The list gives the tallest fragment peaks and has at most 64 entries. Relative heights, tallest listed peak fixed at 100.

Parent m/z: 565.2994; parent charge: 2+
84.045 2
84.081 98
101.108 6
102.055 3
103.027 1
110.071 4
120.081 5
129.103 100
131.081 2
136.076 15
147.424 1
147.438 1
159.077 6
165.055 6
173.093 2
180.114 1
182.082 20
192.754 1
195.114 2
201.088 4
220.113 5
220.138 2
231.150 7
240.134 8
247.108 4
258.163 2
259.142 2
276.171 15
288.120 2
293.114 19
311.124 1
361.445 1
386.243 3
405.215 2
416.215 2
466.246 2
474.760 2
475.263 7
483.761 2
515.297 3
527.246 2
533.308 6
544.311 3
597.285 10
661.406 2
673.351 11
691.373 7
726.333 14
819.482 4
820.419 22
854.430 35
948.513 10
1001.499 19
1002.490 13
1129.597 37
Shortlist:
1. KFKEKSAEY [99%]
Chemical formula: C52H80N12O16 | Calculated monoisotopic mass: 1128.5815 Da | Error: +2.4 ppm | Matched intensity: 60% | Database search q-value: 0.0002 | Protein's organism: Homo sapiens | Precursor neutral mass: 1128.584 Da | Residues whose order the peaks leave open: S6-A7
Peaks accounted for: imm E-H2O (84.05); imm K-NH3 (84.08); a1 (101.11); imm E (102.06); imm F (120.08); imm Y (136.08); y1 (182.08); b2-H2O (258.16); b2-NH3 (259.14); b2 (276.17); int. SAE (288.12); y2-H2O (293.11); y2 (311.12); int. KEK (386.24); int. FKE (405.22); int. EKSA (416.22); b8-NH3(2+) (466.25); b8(2+) (474.76); b4-H2O (515.30); b4 (533.31); y5 (597.29); b5 (661.41); y6 (726.33); b7 (819.48); y7 (854.43); b8 (948.51); y8 (1001.50); precursor (1129.60)

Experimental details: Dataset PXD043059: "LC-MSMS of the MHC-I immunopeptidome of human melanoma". Origin (species): Homo sapiens. Experimental condition: extract: MHC class I immunoprecipitated peptides. There was no protease digestion in this experiment. Acquired on orbitrap.